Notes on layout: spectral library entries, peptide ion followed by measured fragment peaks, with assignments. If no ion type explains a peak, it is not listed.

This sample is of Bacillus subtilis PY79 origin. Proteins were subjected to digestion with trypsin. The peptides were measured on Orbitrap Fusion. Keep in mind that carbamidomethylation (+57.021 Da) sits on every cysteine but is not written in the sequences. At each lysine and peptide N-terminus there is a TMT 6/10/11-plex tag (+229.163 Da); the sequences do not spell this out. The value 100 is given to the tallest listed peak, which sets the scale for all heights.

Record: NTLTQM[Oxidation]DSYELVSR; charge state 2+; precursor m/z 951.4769
<peaks>
136.076|22.1% <Imm-Y>
158.093|9.0% <y1-NH3>
175.119|35.8% <y1>
230.171|74.7% <cleaved tag>
245.125|14.7% <y2-NH3>
262.151|8.9% <y2>
316.219|21.8% <a1>
344.214|42.3% <b1>
380.146|7.6% <int SYE>
417.267|27.7% <a2>
427.251|7.5% <b2-H2O>
445.262|47.4% <b2>
474.305|28.1% <y4>
530.352|13.2% <a3>
540.336|5.9% <b3-H2O>
558.346|44.5% <b3>
603.348|6.8% <y5>
631.399|8.8% <a4>
641.383|7.2% <b4-H2O>
659.394|41.5% <b4>
759.457|11.2% <a5>
766.413|16.3% <y6>
769.442|8.2% <b5-H2O>
787.453|30.8% <b5>
835.431|7.3% <y7-H2O>
853.443|100.0% <y7>
870.487|7.5% <b6-CH4SO>
919.480|79.2% <p-CH4SO 2+>
968.472|19.6% <y8>
985.515|24.6% <b7-CH4SO>
1051.507|15.6% <y9-CH4SO>
1072.548|15.6% <b8-CH4SO>
1179.566|18.5% <y10-CH4SO>
1280.613|32.0% <y11-CH4SO>
1364.655|16.4% <b10-CH4SO>
1393.698|16.5% <y12-CH4SO>
1494.742|14.1% <y13-CH4SO>
</peaks>
Probability correct: 99%

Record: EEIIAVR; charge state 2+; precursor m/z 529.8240
<peaks>
102.055|16.1% <Imm-E>
158.093|17.9% <y1-NH3>
175.120|80.8% <y1>
230.171|100.0% <cleaved tag>
257.162|12.2% <y2-NH3>
328.199|7.4% <y3-NH3>
331.219|8.7% <a1>
359.214|17.7% <b1>
458.310|7.8% <y4>
488.257|55.0% <b2>
571.393|19.3% <y5>
573.348|14.4% <a3>
601.342|93.9% <b3>
700.437|27.0% <y6>
714.426|76.6% <b4>
785.463|80.8% <b5>
884.524|7.8% <b6>
</peaks>
Probability correct: 99%

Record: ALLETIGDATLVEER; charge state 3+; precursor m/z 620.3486
<peaks>
173.092|6.7% <int AT>
175.119|27.7% <y1>
187.145|17.1% <int TI-CO>
201.124|5.2% <int VE-CO>
215.140|8.9% <int TI>
229.119|4.5% <int VE>
230.171|49.7% <cleaved tag>
244.093|6.1% <int GDA>
287.136|4.6% <y2-NH3>
301.208|15.5% <b1>
304.162|27.2% <y2>
414.293|47.0% <b2>
433.205|11.1% <y3>
499.383|4.9% <a3>
527.377|58.0% <b3>
532.274|36.7% <y4>
628.424|11.5% <a4>
645.358|28.7% <y5>
656.420|100.0% <b4>
729.472|10.9% <a5>
739.457|70.7% <b5-H2O>
746.406|33.6% <y6>
757.466|99.4% <b5>
799.432|10.0% <y7-H2O>
817.443|39.4% <y7>
870.552|5.9% <b6>
932.470|23.1% <y8>
971.481|17.5% <y9-H2O>
989.492|92.3% <y9>
1042.601|9.2% <b8>
1102.578|7.7% <y10>
1196.675|5.6% <b10-H2O>
</peaks>
Probability correct: 99%

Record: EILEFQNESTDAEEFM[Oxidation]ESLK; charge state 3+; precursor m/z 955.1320
<peaks>
101.071|2.7% <Imm-Q>
102.055|3.6% <Imm-E>
120.081|20.9% <Imm-F>
187.072|2.5% <int DA>
199.072|6.3% <int ES-H2O>
201.088|4.3% <int AE>
216.098|2.6% <int NE-CO>
217.082|3.8% <int ES>
226.083|7.2% <int NE-H2O>
230.171|24.0% <cleaved tag>
241.082|2.6% <int EE-H2O>
244.093|7.3% <int NE>
259.093|4.0% <int EE>
276.135|5.3% <int FQ>
277.086|2.6% <int M[Oxidation]E>
331.218|2.4% <a1>
359.214|19.5% <b1>
376.277|50.8% <y1>
444.303|6.7% <a2>
472.298|29.0% <b2>
489.361|19.9% <y2>
557.388|4.6% <a3>
576.393|30.9% <y3>
585.383|37.3% <b3>
705.437|24.9% <y4>
714.426|100.0% <b4>
788.474|20.3% <y5-CH4SO>
833.499|10.1% <a5>
852.472|5.9% <y5>
861.495|41.1% <b5>
935.543|22.2% <y6-CH4SO>
961.559|7.0% <a6>
989.552|31.5% <b6>
999.540|4.7% <y6>
1064.584|10.8% <y7-CH4SO>
1086.572|2.4% <b7-NH3>
1103.596|12.9% <b7>
1128.584|3.3% <y7>
1193.626|7.7% <y8-CH4SO>
1204.646|3.3% <a8>
1215.612|2.6% <b8-NH3>
1232.636|21.0% <b8>
1379.692|2.4% <y10-CH4SO>
</peaks>
Probability correct: 99%

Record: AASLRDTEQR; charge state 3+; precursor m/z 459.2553
<peaks>
101.071|3.8% <Imm-Q>
112.087|8.9% <Imm-R-NH3>
158.092|10.8% <y1-NH3>
175.119|40.0% <y1>
230.170|37.0% <cleaved tag>
273.213|4.1% <a1>
285.167|4.8% <y2-H2O>
286.151|16.4% <y2-NH3>
301.208|8.8% <b1>
303.178|47.7% <y2>
372.245|18.2% <b2>
431.282|11.2% <a3>
432.221|4.6% <y3>
441.267|8.2% <b3-H2O>
472.773|5.1% <b7 2+>
516.243|6.0% <y4-NH3>
533.269|85.2% <y4>
544.367|5.0% <a4>
572.362|11.4% <b4>
630.286|4.2% <y5-H2O>
631.270|4.2% <y5-NH3>
648.296|18.8% <y5>
700.466|6.0% <a5>
711.437|5.5% <b5-NH3>
728.462|38.5% <b5>
787.373|5.3% <y6-NH3>
843.490|100.0% <b6>
900.454|3.8% <y7-NH3>
926.526|8.7% <b7-H2O>
987.489|4.2% <y8-NH3>
1045.587|17.9% <a8>
1073.581|15.9% <b8>
</peaks>
Probability correct: 99%

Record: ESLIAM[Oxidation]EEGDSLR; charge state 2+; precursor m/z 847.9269
<peaks>
102.056|5.5% <Imm-E>
158.093|12.0% <y1-NH3>
175.119|53.6% <y1>
230.171|80.5% <cleaved tag>
271.177|8.3% <y2-NH3>
288.203|9.2% <y2>
331.219|25.6% <a1>
357.225|6.0% <y3-H2O>
358.209|6.2% <y3-NH3>
359.214|46.4% <b1>
375.236|100.0% <y3>
418.251|19.2% <a2>
428.236|5.1% <b2-H2O>
446.246|65.9% <b2>
531.336|42.7% <a3>
541.320|9.5% <b3-H2O>
547.285|26.4% <y5>
559.331|87.7% <b3>
644.420|34.9% <a4>
672.415|68.1% <b4>
676.329|23.7% <y6>
743.453|51.5% <b5>
787.361|5.1% <y7-H2O>
805.372|15.2% <y7>
826.490|24.3% <b6-CH4SO>
888.408|16.7% <y8-CH4SO>
955.533|11.7% <b7-CH4SO>
959.446|31.6% <y9-CH4SO>
1072.531|24.1% <y10-CH4SO>
1084.574|6.1% <b8-CH4SO>
1185.613|16.3% <y11-CH4SO>
1256.627|19.2% <b10-CH4SO>
1272.647|33.4% <y12-CH4SO>
</peaks>
Probability correct: 99%